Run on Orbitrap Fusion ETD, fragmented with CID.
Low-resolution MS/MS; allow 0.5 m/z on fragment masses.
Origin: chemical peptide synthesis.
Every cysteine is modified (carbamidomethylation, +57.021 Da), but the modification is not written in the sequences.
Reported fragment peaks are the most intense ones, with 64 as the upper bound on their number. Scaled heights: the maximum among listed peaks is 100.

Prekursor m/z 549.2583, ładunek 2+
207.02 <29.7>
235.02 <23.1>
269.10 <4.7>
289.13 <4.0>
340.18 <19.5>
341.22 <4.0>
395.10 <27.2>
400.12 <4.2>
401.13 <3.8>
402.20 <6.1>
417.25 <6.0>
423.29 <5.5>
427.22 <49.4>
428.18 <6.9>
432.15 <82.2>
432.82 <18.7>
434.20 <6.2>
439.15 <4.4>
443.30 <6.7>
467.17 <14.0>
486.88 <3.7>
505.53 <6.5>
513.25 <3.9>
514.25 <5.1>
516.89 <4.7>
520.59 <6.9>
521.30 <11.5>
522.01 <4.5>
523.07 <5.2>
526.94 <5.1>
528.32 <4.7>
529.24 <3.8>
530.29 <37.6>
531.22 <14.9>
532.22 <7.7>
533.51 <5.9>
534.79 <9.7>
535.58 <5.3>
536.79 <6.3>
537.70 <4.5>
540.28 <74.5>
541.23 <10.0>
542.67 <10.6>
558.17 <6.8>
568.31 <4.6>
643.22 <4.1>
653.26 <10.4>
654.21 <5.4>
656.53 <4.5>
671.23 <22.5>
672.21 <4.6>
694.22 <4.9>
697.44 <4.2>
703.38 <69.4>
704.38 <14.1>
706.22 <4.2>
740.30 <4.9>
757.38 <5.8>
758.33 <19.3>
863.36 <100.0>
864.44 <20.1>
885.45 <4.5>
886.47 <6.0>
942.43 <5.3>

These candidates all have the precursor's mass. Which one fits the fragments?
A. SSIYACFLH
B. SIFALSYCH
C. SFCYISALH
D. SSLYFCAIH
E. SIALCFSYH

Candidate C. Ion matches (b and y): 5 for A, 4 for B, 14 for C, 5 for D and 2 for E.

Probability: 99%
Fragment assignments:
207.02,a2
235.02,b2
269.10,y2
340.18,y3
395.10,b3
427.22,y4
428.18,y4 iso1
432.15,y7(2+)
558.17,b4
643.22,a5
653.26,b5-H2O
654.21,b5-H2O iso1
671.23,b5
672.21,b5 iso1
703.38,y6
704.38,y6 iso1
740.30,b6-H2O
758.33,b6
863.36,y7
864.44,y7 iso1
942.43,b8